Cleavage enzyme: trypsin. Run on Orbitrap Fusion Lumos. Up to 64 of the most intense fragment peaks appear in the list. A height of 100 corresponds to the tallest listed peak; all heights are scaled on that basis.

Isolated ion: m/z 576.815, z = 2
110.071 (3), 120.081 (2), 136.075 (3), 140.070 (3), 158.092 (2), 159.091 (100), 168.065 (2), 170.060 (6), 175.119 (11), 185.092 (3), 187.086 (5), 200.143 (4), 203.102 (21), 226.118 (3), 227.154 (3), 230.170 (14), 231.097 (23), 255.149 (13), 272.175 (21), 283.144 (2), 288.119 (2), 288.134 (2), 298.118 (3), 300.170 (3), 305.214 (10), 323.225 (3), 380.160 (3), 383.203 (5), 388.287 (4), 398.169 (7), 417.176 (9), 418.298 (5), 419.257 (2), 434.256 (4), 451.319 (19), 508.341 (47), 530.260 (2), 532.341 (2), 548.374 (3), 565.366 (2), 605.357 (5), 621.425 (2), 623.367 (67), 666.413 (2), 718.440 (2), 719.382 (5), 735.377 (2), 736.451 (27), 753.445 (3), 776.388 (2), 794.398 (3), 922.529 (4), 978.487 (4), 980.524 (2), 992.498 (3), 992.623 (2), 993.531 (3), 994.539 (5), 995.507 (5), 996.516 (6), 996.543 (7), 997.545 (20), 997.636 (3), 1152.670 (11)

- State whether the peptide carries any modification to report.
  Yes, a TMTpro tag on K7.

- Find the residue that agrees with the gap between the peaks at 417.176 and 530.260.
  Delta = 113.084; match: leucine or isoleucine (L/I) (residue mass 113.084).

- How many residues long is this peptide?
  Number of residues: 7.

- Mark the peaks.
  451.319 (y(1)+), 508.341 (y(2)+), 623.367 (y(3)+), 736.451 (y(4)+), 922.529 (y(5)+), 231.097 (b(2)+), 417.176 (b(3)+), 530.260 (b(4)+), 605.357 (y(3)-H2O+), 718.440 (y(4)-H2O+), 203.102 (a(2)+), 272.175 (int WL-CO), 300.170 (int WL), 159.091 (immonium W), 305.214 (intact tag)

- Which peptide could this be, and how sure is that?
  TEWLDGK[TMTpro]
ID confidence: 0.98

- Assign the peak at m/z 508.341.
  Peak at m/z 508.341, assigned y(2)+: the last 2 residues (GK), charge 1+.